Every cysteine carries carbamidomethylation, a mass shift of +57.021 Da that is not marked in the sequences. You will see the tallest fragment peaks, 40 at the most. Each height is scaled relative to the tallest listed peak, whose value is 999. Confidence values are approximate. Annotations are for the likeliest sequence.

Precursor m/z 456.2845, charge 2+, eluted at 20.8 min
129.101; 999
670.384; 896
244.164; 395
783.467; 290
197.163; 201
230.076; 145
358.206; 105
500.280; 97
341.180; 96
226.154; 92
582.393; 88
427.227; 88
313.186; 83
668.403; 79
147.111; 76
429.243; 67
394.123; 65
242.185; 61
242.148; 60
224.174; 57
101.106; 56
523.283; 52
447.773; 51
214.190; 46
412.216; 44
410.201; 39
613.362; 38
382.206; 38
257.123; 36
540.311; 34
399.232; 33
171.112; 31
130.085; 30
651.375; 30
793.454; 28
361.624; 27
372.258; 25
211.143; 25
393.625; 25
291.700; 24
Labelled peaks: y1 = 147.111; y2 = 244.164; y3 = 358.206; y4 = 429.243; y5 = 500.280; y6 = 613.362; y7 = 670.384; y8 = 783.467; b2 = 242.185; b7 = 668.403; y1-H2O = 129.101; y1-NH3 = 130.085; y2-H2O = 226.154; y3-NH3 = 341.180; y4-NH3 = 412.216; b2-H2O = 224.174; b7-NH3 = 651.375; a1 = 101.106; a2 = 214.190; prec-NH3++ = 447.773; internal IG = 171.112; internal GLA = 242.148; internal AAN = 257.123; internal GLAA = 313.186
Match: KIGLAANPK 99%
Elemental formula: C41H74N12O11
Monoisotopic mass: 910.5600 Da
Error: -6.1 ppm
Explained intensity: 80%
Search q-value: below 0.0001
Organism: Flavobacterium johnsoniae
Neutral mass: 910.554 Da
Order taken from the database: none

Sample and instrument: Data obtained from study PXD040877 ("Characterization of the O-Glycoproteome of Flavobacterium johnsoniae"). The sample originates from Flavobacterium johnsoniae UW101. The sample: strain: UW101; material: soluble fraction; extract: SDS-PAGE gel bands, trypsin digest. Proteins were digested with trypsin. Measurements were performed with Orbitrap Fusion Lumos as the instrument.